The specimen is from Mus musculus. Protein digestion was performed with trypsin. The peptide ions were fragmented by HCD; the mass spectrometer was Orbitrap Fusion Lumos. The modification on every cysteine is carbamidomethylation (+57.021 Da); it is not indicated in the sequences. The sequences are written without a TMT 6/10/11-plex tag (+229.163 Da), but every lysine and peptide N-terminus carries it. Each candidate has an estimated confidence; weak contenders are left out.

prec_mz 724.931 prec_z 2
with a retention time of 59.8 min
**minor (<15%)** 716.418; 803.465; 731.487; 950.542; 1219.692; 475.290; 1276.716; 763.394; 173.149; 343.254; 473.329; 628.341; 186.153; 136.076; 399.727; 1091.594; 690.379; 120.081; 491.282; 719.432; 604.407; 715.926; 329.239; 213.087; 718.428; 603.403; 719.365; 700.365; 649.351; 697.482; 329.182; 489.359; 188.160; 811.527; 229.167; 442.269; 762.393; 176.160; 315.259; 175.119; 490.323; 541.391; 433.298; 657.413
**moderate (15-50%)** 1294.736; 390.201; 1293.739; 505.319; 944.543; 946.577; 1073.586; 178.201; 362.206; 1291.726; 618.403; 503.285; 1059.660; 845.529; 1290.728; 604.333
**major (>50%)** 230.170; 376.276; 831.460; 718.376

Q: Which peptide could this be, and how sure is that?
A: CLTNLIEK
Est. probability: 0.99

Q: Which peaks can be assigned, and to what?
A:
  230.170 cleaved tag
  376.276 y1
  831.460 b5
  718.376 b4
  390.201 b1
  505.319 y2
  944.543 b6
  946.577 y6
  1073.586 b7
  362.206 a1
  618.403 y3
  503.285 b2
  1059.660 y7
  845.529 y5
  604.333 b3
  716.418 prec-NH3++
  803.465 a5
  731.487 y4
  475.290 a2
  690.379 a4
  715.926 prec-H2O++
  700.365 b4-H2O
  329.182 internal LTN
  442.269 internal LTNL

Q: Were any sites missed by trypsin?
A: The peptide contains none.

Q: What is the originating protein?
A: Complement factor B (Cfb, P04186), residues 289 to 296 (not unique: other genes encoding it, 1).

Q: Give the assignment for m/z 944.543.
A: mz=944.543; ion=b6; description=the first 6 residues (CLTNLI), charge 1+

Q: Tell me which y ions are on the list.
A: y1, y2, y3, y4, y5, y6 and y7.